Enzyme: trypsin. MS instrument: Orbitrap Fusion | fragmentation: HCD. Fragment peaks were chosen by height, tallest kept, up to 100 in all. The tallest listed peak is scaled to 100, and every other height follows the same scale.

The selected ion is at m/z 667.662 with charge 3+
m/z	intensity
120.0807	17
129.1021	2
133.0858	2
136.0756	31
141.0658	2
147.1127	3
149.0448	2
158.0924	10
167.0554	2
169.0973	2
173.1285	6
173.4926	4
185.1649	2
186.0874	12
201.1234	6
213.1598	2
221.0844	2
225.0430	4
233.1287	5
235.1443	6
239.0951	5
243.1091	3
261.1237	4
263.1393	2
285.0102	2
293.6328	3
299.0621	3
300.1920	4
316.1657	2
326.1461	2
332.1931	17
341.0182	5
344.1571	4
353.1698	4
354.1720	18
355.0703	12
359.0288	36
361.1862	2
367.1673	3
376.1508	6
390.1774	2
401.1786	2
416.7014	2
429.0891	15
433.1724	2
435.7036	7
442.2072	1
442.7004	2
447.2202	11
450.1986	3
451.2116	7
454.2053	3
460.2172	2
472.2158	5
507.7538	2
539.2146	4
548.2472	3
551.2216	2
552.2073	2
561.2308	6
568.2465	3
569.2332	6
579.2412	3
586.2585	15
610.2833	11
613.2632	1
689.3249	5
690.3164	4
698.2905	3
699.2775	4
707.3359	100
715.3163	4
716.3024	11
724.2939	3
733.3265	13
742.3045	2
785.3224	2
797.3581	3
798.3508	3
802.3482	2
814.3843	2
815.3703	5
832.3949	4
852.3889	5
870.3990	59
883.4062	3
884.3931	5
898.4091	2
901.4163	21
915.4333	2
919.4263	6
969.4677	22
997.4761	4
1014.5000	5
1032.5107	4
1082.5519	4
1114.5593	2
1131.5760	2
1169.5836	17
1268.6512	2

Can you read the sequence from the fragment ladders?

The neutral mass of the precursor (m/z 667.662, 3+) is 1999.964 Da.

y ladder (C-terminus first), start = water + proton (19.018):
y1 147.1127: +128.0949 = K
y3 332.1931: +185.0804 = perhaps A + N, or G + Q (order unknown)
y4 447.2202: +115.0271 = D
y5 610.2833: +163.0631 = Y
y6 707.3359: +97.0526 = P
y7 870.3990: +163.0631 = Y
y8 969.4677: +99.0687 = V
y9 1082.5519: +113.0842 = L/I
y10 1169.5836: +87.0317 = S
y11 1268.6512: +99.0676 = V
The whole peptide (MH+) lies 732.32 above the last y ion, matching a gap that this step does not resolve

Beginning at a proton (1.007), read the b ions from the N-terminus:
b2 186.0874: +185.0801 = perhaps A + N, or G + Q (order unknown)
b3 243.1091: +57.0217 = G
b4 344.1571: +101.0480 = T
b5 472.2158: +128.0587 = Q
b6 586.2585: +114.0427 = N
b7 733.3265: +147.0680 = F
b8 832.3949: +99.0684 = V
b9 919.4263: +87.0314 = S
b10 1032.5107: +113.0844 = L/I
b11 1131.5760: +99.0653 = V

Together the steps give {185.0801}GTQNFVSLVYPYD{185.0804}K, with each open stretch written as its mass. Leu and Ile weigh the same, so both are written L.

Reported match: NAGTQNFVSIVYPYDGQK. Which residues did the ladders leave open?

185.0801 = NA (calculated 185.080)
185.0804 = GQ (calculated 185.080)
Whole peptide: calculated 1999.964 Da, measured 1999.964.

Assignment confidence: firm, 99%
Annotated peaks:
- Imm-F, 120.0807
- y1-H2O, 129.1021
- Imm-Y, 136.0756
- y1, 147.1127
- a2, 158.0924
- int. SI-CO, 173.1285
- int. IV-CO, 185.1649
- b2, 186.0874
- int. SI, 201.1234
- int. IV, 213.1598
- int. YP-CO, 233.1287
- int. VY-CO, 235.1443
- b3, 243.1091
- int. YP, 261.1237
- int. VY, 263.1393
- int. VSI, 300.1920
- b4-H2O, 326.1461
- y3, 332.1931
- b4, 344.1571
- y6^2, 354.1720
- int. NFV, 361.1862
- int. PYD, 376.1508
- int. QNF, 390.1774
- int. GTQN, 401.1786
- int. PYDG, 433.1724
- y7^2, 435.7036
- y4, 447.2202
- b5-H2O, 454.2053
- b5, 472.2158
- int. YPYD, 539.2146
- int. PYDGQ, 561.2308
- b6-H2O, 568.2465
- b6-NH3, 569.2332
- b6, 586.2585
- y5, 610.2833
- y6-H2O, 689.3249
- y6-NH3, 690.3164
- y6, 707.3359
- b7-H2O, 715.3163
- b7-NH3, 716.3024
- b7, 733.3265
- b8-H2O, 814.3843
- b8-NH3, 815.3703
- b8, 832.3949
- y7-H2O, 852.3889
- y7, 870.3990
- b9-H2O, 901.4163
- b9, 919.4263
- y8, 969.4677
- b10-H2O, 1014.5000
- b10, 1032.5107
- y9, 1082.5519
- b11-NH3, 1114.5593
- b11, 1131.5760
- y10, 1169.5836
- y11, 1268.6512